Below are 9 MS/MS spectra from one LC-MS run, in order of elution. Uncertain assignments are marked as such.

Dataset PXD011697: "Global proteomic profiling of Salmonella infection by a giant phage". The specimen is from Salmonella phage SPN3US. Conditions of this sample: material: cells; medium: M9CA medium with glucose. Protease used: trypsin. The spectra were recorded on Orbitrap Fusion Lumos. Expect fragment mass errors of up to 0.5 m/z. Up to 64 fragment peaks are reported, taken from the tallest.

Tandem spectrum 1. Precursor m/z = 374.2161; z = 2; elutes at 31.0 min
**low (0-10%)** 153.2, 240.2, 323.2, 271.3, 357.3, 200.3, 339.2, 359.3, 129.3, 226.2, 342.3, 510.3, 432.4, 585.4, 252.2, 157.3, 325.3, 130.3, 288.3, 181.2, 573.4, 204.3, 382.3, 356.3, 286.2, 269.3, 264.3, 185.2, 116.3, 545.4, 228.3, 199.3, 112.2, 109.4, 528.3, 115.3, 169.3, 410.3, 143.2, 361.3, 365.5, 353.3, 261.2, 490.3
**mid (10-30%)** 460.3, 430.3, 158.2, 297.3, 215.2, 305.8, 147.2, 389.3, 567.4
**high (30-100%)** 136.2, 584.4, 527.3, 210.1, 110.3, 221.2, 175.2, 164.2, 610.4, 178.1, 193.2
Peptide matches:
- [Delta:H(2)C(2)]-HGPAAIR (85%)
Modifications: an acetaldehyde adduct on the N-terminus
Error: -1.5 ppm
Share of listed intensity explained: 62%
Identified fragments: 110.3 Imm-H | 136.2 a1 | 158.2 y1-NH3 | 164.2 b1 | 175.2 y1 | 193.2 a2 | 221.2 b2 | 271.3 y2-NH3 | 288.3 y2 | 359.3 y3 | 361.3 a4 | 389.3 b4 | 430.3 y4 | 460.3 b5 | 510.3 y5-NH3 | 527.3 y5 | 528.3 y5 iso1 | 567.4 y6-NH3 | 573.4 b6 | 584.4 y6 | 585.4 y6 iso1

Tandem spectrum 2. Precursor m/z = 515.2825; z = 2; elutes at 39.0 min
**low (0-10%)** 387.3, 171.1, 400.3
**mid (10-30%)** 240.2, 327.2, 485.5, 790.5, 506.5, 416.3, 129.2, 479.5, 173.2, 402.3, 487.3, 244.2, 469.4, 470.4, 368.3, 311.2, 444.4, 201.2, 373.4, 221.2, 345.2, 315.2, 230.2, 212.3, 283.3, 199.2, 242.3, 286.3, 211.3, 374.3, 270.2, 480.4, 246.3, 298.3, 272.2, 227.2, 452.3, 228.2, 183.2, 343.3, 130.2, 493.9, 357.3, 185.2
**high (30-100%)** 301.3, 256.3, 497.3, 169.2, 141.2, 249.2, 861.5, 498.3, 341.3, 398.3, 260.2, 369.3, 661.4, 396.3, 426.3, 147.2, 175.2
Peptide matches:
- [Delta:H(2)C(2)]-AAAESSIQVK (85%)
Modifications: an acetaldehyde adduct on the N-terminus
Error: +0.2 ppm
Share of listed intensity explained: 33%
Identified fragments: 129.2 y1-H2O | 141.2 a2 | 147.2 y1 | 169.2 b2 | 212.3 a3 | 240.2 b3 | 246.3 y2 | 341.3 a4 | 357.3 y3-NH3 | 369.3 b4 | 374.3 y3 | 469.4 y4-H2O | 487.3 y4 | 506.5 precursor-H2O++ | 661.4 y6 | 790.5 y7 | 861.5 y8

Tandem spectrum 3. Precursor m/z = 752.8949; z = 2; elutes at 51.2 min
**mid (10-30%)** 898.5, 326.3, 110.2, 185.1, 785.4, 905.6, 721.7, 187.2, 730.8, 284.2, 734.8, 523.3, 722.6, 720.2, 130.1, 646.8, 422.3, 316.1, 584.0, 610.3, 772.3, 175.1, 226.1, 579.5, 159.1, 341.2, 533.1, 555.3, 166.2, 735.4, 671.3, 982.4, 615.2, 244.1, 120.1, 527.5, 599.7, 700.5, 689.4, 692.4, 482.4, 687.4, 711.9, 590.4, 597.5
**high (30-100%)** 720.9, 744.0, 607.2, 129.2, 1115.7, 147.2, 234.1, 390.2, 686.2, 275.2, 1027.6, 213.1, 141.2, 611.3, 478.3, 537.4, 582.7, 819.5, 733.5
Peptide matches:
- K[Carbamidomethyl]GM[Oxidation]PIATPVFDGAK (70%)
Identified fragments: 120.1 Imm-F | 129.2 y1-H2O | 147.2 y1 | 226.1 b2-NH3 | 275.2 y3 | 390.2 b3 or y4 | 537.4 y5 | 671.3 b6 | 733.5 y7 | 744.0 precursor-H2O++ | 905.6 y9 | 1115.7 y11

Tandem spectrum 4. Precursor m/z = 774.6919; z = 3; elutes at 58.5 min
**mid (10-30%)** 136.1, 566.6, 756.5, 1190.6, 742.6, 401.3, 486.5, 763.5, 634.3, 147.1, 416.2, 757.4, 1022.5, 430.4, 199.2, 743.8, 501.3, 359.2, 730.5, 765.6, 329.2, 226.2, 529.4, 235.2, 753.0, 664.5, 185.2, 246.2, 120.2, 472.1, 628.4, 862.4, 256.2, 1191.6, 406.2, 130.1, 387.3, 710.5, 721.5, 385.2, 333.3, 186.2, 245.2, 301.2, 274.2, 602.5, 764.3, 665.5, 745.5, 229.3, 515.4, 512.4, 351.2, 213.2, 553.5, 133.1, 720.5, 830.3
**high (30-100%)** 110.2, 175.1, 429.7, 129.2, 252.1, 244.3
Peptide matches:
- HNVIEAHGLC[Carbamidomethyl]PAC[Carbamidomethyl]VEVEAC[Carbamidomethyl]R picked at isotope +1 (99%)
Modifications: carbamidomethylation on C10, carbamidomethylation on C13 and carbamidomethylation on C19
Share of listed intensity explained: 40%
Identified fragments: 110.2 Imm-H | 175.1 y1 | 252.1 b2 | 351.2 b3 | 401.3 b7++ | 406.2 y3 | 429.7 b8++ | 486.5 b9++ | 553.5 y14+++ | 566.6 b10++ | 634.3 y5 | 721.5 b13-H2O++ | 730.5 b13++ | 763.5 y6 | 764.3 y6 iso1 | 862.4 y7 | 1022.5 y8 | 1190.6 y10 | 1191.6 y10 iso1

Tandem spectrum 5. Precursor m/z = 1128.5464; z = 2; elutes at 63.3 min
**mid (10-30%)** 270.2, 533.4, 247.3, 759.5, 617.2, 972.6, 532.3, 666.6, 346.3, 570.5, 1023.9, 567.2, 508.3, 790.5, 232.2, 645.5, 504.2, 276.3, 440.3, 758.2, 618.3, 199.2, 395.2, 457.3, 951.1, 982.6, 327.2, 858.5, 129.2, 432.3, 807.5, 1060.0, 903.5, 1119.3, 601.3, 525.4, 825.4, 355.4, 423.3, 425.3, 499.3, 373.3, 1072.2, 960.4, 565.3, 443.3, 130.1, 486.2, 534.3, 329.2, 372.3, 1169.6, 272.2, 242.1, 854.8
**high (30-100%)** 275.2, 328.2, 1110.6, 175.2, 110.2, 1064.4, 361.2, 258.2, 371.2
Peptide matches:
- HHAWLLVDDAHGIGVTGDEGR picked at isotope +1 (90%)
Modifications: none
Share of listed intensity explained: 34%
Identified fragments: 175.2 y1 | 232.2 y2 | 247.3 a2 | 275.2 b2 | 328.2 b3-H2O | 346.3 b3 | 361.2 y3 | 504.2 a4 | 532.3 b4 | 533.4 y5 | 645.5 b5 | 790.5 y8 | 903.5 y9 | 960.4 y10 | 972.6 b8 | 1119.3 precursor-H2O++

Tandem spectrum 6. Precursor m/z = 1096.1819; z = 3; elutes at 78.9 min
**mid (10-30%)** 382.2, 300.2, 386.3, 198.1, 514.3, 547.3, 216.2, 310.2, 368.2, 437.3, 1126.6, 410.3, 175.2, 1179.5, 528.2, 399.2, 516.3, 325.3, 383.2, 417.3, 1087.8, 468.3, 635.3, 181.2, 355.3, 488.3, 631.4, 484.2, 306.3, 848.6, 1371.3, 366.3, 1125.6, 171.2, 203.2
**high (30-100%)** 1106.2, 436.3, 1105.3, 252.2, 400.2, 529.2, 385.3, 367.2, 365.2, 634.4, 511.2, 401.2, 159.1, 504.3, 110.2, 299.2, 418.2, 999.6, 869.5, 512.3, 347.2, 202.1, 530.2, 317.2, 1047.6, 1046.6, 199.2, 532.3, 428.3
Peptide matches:
- SNN[Deamidated]TEPTWFPDSQTLAFTSDQAGRPQVYK (25%)
- SN[Deamidated]NTEPTWFPDSQTLAFTSDQAGRPQVYK (25%)
- SNNTEPTWFPDSQTLAFTSDQAGRPQ[Deamidated]VYK (15%)
- SNNTEPTWFPDSQ[Deamidated]TLAFTSDQAGRPQVYK (5%)
Same sequence; the site is what is uncertain.
Identified fragments, assuming the first: 159.1 Imm-W | 202.1 b2 | 299.2 b3-H2O | 310.2 y2 | 317.2 b3 | 400.2 b4-H2O | 418.2 b4 | 529.2 b5-H2O | 547.3 b5 | 634.4 y5 | 635.3 y5 iso1 | 1046.6 y9 | 1105.3 y20++

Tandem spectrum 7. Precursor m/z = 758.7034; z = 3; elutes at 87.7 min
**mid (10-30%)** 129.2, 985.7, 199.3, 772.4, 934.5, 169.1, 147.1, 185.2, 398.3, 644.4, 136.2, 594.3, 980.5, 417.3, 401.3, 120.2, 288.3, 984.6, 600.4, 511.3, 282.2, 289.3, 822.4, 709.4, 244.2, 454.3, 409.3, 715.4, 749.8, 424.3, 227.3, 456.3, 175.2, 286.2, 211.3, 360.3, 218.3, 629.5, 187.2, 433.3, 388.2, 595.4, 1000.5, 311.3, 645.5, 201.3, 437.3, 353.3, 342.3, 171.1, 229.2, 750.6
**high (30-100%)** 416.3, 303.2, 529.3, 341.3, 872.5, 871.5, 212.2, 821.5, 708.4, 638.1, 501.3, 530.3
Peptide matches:
- [Acetyl]-EMLIADGIDPNELLNSM[Oxidation]AAAK (90%)
Modifications: acetylation on the N-terminus and oxidation on M17
Error: -1.6 ppm
Share of listed intensity explained: 42%
Identified fragments: 147.1 y1 | 218.3 y2 | 289.3 y3 | 303.2 b2 | 360.3 y4 | 388.2 a3 | 416.3 b3 | 417.3 b3 iso1 | 511.3 b4-H2O | 529.3 b4 | 594.3 y6 | 600.4 b5 | 638.1 y12++ | 708.4 y7 | 709.4 y7 iso1 | 715.4 b6 | 772.4 b7 | 821.5 y8 | 822.4 y8 iso1 | 934.5 y9 | 984.6 b18-H2O++ | 1000.5 b9

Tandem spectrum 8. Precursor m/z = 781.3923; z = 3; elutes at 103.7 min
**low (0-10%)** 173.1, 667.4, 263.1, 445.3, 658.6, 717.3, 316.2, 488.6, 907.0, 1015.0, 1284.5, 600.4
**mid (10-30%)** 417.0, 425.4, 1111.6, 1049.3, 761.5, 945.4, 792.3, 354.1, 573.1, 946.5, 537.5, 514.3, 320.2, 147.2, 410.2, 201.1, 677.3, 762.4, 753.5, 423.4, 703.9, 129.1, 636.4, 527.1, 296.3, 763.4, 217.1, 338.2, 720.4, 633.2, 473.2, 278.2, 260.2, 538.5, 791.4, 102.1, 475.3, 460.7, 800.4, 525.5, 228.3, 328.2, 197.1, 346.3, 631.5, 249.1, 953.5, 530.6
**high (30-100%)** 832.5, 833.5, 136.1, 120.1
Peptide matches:
- PTEGEYNEEFSLLPVVNYLK picked at isotope +1 (90%)
Modifications: none
Share of listed intensity explained: 43%
Identified fragments: 120.1 Imm-F | 129.1 y1-H2O | 136.1 Imm-Y | 147.2 y1 | 260.2 y2 | 328.2 b3 | 417.0 y7++ | 423.4 y3 | 514.3 b5 | 537.5 y4 | 636.4 y5 | 677.3 b6 | 791.4 b7 | 832.5 y7 | 833.5 y7 iso1 | 945.4 y8 | 1049.3 b9

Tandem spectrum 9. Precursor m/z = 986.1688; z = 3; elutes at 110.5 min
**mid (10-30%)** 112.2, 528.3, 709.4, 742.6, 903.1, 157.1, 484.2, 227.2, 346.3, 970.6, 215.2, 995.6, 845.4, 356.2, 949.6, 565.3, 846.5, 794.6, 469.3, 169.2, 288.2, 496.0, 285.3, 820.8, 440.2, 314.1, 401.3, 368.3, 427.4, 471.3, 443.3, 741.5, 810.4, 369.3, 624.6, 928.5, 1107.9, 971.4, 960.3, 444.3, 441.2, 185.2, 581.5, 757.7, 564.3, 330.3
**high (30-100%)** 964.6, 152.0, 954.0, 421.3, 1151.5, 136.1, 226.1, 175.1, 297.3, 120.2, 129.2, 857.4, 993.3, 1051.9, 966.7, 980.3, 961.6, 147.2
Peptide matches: unassigned